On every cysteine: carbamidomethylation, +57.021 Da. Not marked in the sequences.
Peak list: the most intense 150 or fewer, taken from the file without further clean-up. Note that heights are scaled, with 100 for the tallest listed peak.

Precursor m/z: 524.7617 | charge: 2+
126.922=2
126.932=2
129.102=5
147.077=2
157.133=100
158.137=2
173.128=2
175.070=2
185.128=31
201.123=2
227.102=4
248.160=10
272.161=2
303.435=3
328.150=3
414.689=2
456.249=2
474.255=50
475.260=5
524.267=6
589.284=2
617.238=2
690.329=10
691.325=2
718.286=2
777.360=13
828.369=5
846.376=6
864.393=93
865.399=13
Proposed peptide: AISSTDPETK (0.99)
Modifications: none
Elemental formula: C43H73N11O19
Monoisotopic mass: 1047.5084 Da
Share of listed intensity explained: 93%
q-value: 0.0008
Order not fixed by the main ion series: A1-I2, P7-E8, T9-K10
Matched peaks: 157.133 is a2, 864.393 is y8, 474.255 is y4, 185.128 is b2, 777.360 is y7, 865.399 is y8 iso1, 690.329 is y6, 248.160 is y2, 846.376 is y8-H2O, 129.102 is y1-H2O, 475.260 is y4 iso1, 227.102 is int PE, 328.150 is int PET, 147.077 is int SS-CO, 173.128 is int IS-CO, 272.161 is b3, 589.284 is y5, 175.070 is int SS, 201.123 is int IS, 456.249 is y4-H2O, 158.137 is a2 iso1

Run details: Peptides were produced with trypsin as the protease. Which fragmentation method? HCD.